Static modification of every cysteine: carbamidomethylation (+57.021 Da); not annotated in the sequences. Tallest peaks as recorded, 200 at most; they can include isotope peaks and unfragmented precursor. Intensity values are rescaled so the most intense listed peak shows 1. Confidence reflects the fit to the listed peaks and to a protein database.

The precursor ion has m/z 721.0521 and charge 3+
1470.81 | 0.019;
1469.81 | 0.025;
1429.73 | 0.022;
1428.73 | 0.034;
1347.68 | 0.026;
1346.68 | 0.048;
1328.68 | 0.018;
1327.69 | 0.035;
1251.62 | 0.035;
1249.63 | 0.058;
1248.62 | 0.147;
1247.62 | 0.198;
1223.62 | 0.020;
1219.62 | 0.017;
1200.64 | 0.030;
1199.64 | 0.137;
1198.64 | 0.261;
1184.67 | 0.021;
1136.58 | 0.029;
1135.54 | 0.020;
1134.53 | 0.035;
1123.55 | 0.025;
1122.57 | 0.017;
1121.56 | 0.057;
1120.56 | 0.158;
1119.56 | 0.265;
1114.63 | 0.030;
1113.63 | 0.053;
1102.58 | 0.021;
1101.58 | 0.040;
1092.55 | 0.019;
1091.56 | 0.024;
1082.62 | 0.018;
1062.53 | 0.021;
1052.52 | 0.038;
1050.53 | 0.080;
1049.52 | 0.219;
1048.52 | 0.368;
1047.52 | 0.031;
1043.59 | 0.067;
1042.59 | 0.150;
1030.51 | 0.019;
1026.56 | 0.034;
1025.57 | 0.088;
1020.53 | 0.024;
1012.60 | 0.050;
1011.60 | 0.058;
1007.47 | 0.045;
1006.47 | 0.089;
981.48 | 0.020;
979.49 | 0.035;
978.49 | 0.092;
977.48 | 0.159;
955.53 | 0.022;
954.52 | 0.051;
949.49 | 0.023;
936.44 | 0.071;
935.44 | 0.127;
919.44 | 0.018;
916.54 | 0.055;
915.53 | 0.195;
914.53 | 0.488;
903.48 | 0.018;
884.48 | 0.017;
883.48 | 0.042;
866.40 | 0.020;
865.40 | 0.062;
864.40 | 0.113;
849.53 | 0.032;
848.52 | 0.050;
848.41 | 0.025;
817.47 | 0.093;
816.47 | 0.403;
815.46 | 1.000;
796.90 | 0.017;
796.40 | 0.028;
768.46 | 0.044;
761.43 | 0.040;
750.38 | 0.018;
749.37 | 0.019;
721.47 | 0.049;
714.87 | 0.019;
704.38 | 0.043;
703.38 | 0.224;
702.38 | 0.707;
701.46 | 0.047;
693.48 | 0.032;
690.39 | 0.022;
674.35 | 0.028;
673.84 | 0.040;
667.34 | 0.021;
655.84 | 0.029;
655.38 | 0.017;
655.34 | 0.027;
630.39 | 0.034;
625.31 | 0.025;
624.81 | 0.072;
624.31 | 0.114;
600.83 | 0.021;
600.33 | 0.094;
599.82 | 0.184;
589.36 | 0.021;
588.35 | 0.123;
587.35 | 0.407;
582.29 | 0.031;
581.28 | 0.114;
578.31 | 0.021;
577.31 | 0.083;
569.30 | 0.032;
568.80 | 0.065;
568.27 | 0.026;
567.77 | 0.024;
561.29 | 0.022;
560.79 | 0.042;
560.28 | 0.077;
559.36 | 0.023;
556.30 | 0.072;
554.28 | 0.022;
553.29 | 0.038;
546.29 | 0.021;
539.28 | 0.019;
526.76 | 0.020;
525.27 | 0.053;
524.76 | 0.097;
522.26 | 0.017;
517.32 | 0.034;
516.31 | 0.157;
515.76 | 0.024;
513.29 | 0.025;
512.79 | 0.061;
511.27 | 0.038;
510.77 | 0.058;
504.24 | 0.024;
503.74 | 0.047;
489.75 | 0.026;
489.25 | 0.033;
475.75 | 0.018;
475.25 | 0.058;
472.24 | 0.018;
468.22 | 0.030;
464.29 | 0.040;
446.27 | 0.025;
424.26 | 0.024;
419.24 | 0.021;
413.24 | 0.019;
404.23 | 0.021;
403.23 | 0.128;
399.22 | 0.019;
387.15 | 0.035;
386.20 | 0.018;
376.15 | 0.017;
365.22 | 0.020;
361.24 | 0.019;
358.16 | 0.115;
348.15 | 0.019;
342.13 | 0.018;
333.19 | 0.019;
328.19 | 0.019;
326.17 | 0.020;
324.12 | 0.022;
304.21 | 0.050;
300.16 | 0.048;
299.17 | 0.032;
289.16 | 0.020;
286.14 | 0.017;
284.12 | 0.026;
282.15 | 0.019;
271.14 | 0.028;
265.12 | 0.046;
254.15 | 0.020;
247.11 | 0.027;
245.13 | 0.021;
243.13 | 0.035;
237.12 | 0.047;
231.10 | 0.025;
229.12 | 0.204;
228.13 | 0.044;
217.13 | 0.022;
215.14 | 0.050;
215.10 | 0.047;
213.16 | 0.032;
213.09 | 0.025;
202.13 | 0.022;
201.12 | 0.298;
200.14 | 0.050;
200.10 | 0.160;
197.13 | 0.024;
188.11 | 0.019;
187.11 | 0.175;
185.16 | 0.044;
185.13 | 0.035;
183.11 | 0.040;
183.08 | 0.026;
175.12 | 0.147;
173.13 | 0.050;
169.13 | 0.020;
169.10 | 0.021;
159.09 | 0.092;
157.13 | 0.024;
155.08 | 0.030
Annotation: 175.12 = y1, 403.23 = y3, 516.31 = y4, 587.35 = y5, 702.38 = y6, 815.46 = y7, 914.53 = y8, 1042.59 = y9, 1113.63 = y10, 1184.67 = y11, 201.12 = b2, 581.28 = b5, 749.37 = b7, 864.40 = b8, 977.48 = b9, 489.25 = b9++, 1048.52 = b10, 524.76 = b10++, 1119.56 = b11, 560.28 = b11++, 1247.62 = b12, 624.31 = b12++, 1346.68 = b13, 673.84 = b13++, 386.20 = y3-NH3, 1025.57 = y9-NH3, 512.79 = y9-H2O++, 183.11 = b2-H2O, 1030.51 = b10-H2O, 515.76 = b10-H2O++, 173.13 = a2, 553.29 = a5, 949.49 = a9, 1020.53 = a10, 1091.56 = a11, 1219.62 = a12, 157.13 = internal LA-CO, 169.10 = internal PA, 185.13 = internal LA, 185.16 = internal VL-CO, 200.10 = internal AQ, 200.14 = internal QV-CO, 213.16 = internal VL, 228.13 = internal QV, 229.12 = internal DL, 271.14 = internal AAQ, 284.12 = internal PAD, 299.17 = internal AQV, 300.16 = internal ADL, 328.19 = internal VLD, 399.22 = internal VLDA, 413.24 = internal LDAL, 539.28 = internal PADLAA, 159.09 = W immonium, 202.13 = b2 13C, 404.23 = y3 13C, 489.75 = b9++ 13C, 513.29 = y9-H2O++ 13C, 517.32 = y4 13C, 525.27 = b10++ 13C, 560.79 = b11++ 13C, 561.29 = b11++ 13C2, 582.29 = b5 13C, 588.35 = y5 13C, 624.81 = b12++ 13C, 625.31 = b12++ 13C2, 674.35 = b13++ 13C, 703.38 = y6 13C, 704.38 = y6 13C2, 750.38 = b7 13C, 816.47 = y7 13C, 817.47 = y7 13C2, 865.40 = b8 13C, 866.40 = b8 13C2, 915.53 = y8 13C, 916.54 = y8 13C2, 978.49 = b9 13C, 979.49 = b9 13C2, 1026.56 = y9-NH3 13C, 1043.59 = y9 13C, 1049.52 = b10 13C, 1050.53 = b10 13C2, 1114.63 = y10 13C, 1120.56 = b11 13C, 1121.56 = b11 13C2, 1122.57 = b11 13C3, 1248.62 = b12 13C, 1249.63 = b12 13C2, 1347.68 = b13 13C
Hits:
1) LSGWHPADLAAQVLDALVER (very high, 99%)
Mods: none | Chemical formula: C97H153N27O29 | Backbone bonds with an ion: 14 of 19 | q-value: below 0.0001 | From protein: Acetyl-CoA C-acyltransferase (H16_B0759, Q0K368) | Species: Cupriavidus necator | Measured neutral mass: 2160.134 Da | Stretches of unproven order: L1-S2, G3-H5, P6-A7, V18-E19

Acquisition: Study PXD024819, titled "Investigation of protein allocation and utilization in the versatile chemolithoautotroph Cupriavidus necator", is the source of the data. The sample was sourced from Cupriavidus necator H16. Bead-beating lysis in urea/TEAB, DTT reduction, chloroacetamide alkylation, Lys-C and trypsin digestion, SPE cleanup; nanoLC C18 (50 cm) 90 min gradient on Q Exactive HF, data-dependent top-8 acquisition, label-free. Recorded for this sample: strain: H16 (DSM 428); genome: GCA_000009285.2; material: whole cells; setting: chemostat steady state; medium: minimal medium, ammonium limitation (fructose carbon source); dilution rate: 0.25 per hour. Protease used: trypsin. Precursors were fragmented using HCD; instrument: Q Exactive HF.